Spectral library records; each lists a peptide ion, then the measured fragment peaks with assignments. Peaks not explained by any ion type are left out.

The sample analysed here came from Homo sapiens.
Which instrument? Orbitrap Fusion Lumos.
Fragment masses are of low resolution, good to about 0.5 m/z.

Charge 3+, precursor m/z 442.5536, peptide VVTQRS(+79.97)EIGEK
515.45: 100 <y9-H3PO4(2+)> | 564.56: 95 <y9(2+)> | 171.12: 72 <a2> | 129.17: 26 <y1-H2O> | 333.14: 23 <y3>
147.11: 19 <y1> | 199.22: 18 <b2> | 613.82: 16 <y10(2+)> | 584.46: 12 <b5> | 555.50: 11 <y9-H2O(2+)>
504.96: 10 <y8-H2O(2+)> | 446.28: 10 <y4> | 258.20: 6 <y2-H2O> | 276.13: 4 <y2> | 464.80: 4 <y8-H3PO4(2+)>
644.31: 3 <y6-H3PO4> | 800.58: 3 <y7-H3PO4>
Probability correct: 0.95
Competing matches: VVT(+79.97)QRSEIGEK [0.05]

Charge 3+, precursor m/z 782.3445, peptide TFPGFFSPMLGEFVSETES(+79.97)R
120.05: 100 <imm F> | 690.33: 86 <y6-H3PO4> | 221.22: 59 <a2> | 789.35: 53 <y7-H3PO4> | 788.27: 47 <y6>
691.35: 29 <y6-H3PO4 M+1> | 249.18: 27 <b2> | 1122.62: 25 <y19(2+)> | 244.15: 22 <y2-H3PO4> | 887.28: 20 <y7>
936.58: 16 <y8-H3PO4> | 474.18: 15 <y4-H3PO4> | 790.46: 15 <y7-H3PO4 M+1> | 572.20: 12 <y4> | 373.15: 12 <y3-H3PO4>
1034.56: 11 <y8> | 342.08: 11 <y2> | 1012.64: 11 <b9> | 1220.29: 11 <y10> | 1049.41: 10 <y18(2+)>
1000.65: 9 <y17(2+)>
Probability correct: 0.98